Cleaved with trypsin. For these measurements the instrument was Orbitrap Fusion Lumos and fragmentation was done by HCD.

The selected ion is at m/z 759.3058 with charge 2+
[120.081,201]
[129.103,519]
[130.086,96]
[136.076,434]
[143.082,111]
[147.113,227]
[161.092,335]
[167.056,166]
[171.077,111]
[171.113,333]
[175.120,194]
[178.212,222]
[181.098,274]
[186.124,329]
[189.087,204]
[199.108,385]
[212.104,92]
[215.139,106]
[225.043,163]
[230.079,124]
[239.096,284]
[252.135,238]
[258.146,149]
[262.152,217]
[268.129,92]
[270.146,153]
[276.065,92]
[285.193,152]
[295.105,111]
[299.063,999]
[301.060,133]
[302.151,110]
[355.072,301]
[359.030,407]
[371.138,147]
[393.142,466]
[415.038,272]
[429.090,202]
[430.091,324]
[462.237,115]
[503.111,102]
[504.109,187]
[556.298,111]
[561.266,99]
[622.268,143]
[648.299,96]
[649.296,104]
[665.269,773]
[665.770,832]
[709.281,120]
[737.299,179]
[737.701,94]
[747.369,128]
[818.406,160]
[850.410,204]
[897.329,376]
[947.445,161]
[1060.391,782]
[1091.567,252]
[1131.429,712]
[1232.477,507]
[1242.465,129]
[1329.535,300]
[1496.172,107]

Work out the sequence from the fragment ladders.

The precursor has m/z 759.3058 and charge 2+, which gives a neutral mass of 1516.597 Da.

The y ions, taken from the C-terminus, build up from water plus a proton (19.018):
y1 147.113: +128.095 = K
y3 462.237: +315.124 = a gap, perhaps E + W
y4 622.268: +160.031 = C(+57.02)
y5 737.299: +115.031 = D
y6 897.329: +160.030 = C(+57.02)
y7 1060.391: +163.062 = Y
y8 1131.429: +71.038 = A
y9 1232.477: +101.048 = T
y10 1329.535: +97.058 = P
From the last y ion to the intact peptide (MH+): 188.07 = a gap, perhaps G + M, or S + T

The b series is read from the N-terminus and starts from a proton (1.007):
b2 189.087: +188.080 = a gap, perhaps G + M, or S + T
b ion 1242.465: +1053.378 = a gap (residues unknown)
End of the b ladder to MH+ - H2O: 257.13 = a gap, perhaps A + W, or E + K

Between the cleavages of b 1242.465 and y 462.237, by the precursor mass: 186.09 = W
Between the cleavages of b 1242.465 and y 147.113, by the precursor mass: 129.03 = E

Together the steps give [188.080]PTAYC[Carbamidomethyl]DC[Carbamidomethyl]WEK, with each open stretch written as its mass.

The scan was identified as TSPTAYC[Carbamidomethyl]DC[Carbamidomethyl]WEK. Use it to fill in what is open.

The gap of 188.080 is TS, calculated 188.080.
The whole peptide comes to 1516.596 Da, against 1516.597 measured.

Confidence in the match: 99%
Marked peaks: 129.103 (y1-H2O); 130.086 (y1-NH3); 136.076 (Y immonium); 147.113 (y1); 161.092 (a2); 171.077 (b2-H2O); 189.087 (b2); 252.135 (PTA-H2O internal); 258.146 (a3); 268.129 (b3-H2O); 270.146 (PTA internal); 462.237 (y3); 622.268 (y4); 665.269 (y10 2+); 665.770 (y10 2+ iso1); 737.299 (y5); 897.329 (y6); 1060.391 (y7); 1131.429 (y8); 1232.477 (y9); 1242.465 (b10); 1329.535 (y10)